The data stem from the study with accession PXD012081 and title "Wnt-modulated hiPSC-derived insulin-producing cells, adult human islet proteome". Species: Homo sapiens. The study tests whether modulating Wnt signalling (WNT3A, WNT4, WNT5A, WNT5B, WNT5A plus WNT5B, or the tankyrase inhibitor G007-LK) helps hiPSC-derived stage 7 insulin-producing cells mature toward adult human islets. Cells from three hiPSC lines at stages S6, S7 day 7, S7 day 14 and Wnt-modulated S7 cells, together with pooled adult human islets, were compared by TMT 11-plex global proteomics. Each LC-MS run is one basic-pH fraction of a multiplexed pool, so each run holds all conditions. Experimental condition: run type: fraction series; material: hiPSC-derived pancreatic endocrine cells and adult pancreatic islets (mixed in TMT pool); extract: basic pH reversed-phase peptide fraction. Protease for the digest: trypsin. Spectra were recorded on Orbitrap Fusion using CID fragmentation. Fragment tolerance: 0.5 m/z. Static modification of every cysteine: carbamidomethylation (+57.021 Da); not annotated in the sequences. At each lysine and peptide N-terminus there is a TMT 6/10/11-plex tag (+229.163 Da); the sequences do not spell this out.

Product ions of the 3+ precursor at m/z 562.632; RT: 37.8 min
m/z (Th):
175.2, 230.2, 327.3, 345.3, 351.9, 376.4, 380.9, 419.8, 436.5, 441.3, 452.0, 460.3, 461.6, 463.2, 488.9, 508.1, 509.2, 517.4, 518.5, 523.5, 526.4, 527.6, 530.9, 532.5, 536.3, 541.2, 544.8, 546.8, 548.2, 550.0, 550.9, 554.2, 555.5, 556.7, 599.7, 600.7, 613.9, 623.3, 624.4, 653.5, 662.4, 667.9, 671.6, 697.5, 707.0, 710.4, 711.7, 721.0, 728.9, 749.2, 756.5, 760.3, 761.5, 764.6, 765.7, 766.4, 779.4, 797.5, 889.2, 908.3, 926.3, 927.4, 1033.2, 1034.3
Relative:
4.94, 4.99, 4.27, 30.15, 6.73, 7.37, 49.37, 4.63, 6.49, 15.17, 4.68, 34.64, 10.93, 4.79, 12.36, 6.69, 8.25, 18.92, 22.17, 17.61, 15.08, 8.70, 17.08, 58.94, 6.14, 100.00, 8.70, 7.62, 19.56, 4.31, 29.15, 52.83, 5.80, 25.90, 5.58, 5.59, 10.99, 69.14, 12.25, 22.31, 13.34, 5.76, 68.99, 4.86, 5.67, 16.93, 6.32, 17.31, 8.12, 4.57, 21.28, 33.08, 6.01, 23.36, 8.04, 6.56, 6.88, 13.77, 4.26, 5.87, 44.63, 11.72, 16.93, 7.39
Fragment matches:
- y5, 623.3
- b10 2+, 671.6
- b8 2+, 532.5
- b3, 554.2
- y6 2+, 380.9
- b7, 926.3
- y4, 460.3
- y6, 760.3
- y3, 345.3
- precursor-H2O 3+, 556.7
- b4, 653.5
- b12 2+, 756.5
- y9 2+, 517.4
- b8-H2O 2+, 523.5
- b11 2+, 721.0
- b5, 710.4
- b2, 441.3
- a3, 526.4
- b6, 797.5
- b10-H2O 2+, 662.4
- y8 2+, 488.9
- y5 iso1, 624.4
- b7 iso1, 927.4
- b9 2+, 613.9
- b6-H2O, 779.4
- b3-H2O, 536.3
- y6 iso1, 761.5
- y1, 175.2
First choice: PNIVGSEHYDVAR [confident, 99%]
Formula: C71[13C]4H117N20[15N]O23; Theoretical neutral mass: 1684.8736 Da; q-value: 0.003; Protein: ATP synthase F(1) complex subunit beta, mitochondrial (ATP5F1B, P06576); Organism: Homo sapiens; Neutral mass: 1684.874 Da; Termini: one end was not made by the enzyme; Residues the ladder does not order: P1-N2